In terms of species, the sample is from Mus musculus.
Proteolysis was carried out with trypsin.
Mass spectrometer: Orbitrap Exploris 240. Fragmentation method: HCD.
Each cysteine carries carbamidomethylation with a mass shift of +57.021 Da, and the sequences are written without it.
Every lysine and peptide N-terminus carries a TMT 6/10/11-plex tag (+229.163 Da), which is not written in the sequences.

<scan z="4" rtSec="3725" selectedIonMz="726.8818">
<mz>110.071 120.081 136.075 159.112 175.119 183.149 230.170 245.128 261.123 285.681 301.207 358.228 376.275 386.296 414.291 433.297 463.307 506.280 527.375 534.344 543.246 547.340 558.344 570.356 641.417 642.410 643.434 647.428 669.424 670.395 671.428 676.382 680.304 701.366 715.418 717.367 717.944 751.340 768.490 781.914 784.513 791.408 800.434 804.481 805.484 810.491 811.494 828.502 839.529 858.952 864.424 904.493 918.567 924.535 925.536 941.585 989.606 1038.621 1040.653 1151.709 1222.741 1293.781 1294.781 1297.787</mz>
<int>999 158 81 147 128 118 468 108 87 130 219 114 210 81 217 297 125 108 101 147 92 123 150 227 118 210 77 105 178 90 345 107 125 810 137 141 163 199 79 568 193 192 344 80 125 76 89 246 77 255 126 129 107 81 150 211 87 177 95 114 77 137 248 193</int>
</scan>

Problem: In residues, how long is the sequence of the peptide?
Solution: Peptide length = 19 residues.

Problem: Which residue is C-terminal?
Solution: That is lysine (K).

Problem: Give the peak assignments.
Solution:
immonium H 110.07
immonium F 120.08
intact tag 230.17
y1+ 376.28
y2+ 433.30
b2+ 506.28
y3+ 547.34
y4+ 676.38
b9++ 781.91
y5+ 791.41
b11++ 858.95
y6+ 904.49

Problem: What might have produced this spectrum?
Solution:
1) EFPNPEKFDPGHFLDENGK: confident
Likely interfering peptide: AILNYIASK [z=2] - b2+ 414.29, y2+ 463.31, b3+ 527.38, y3+ 534.34, b4+ 641.42, y4+ 647.43, b5+ 804.48, y5+ 810.49, y6+ 924.54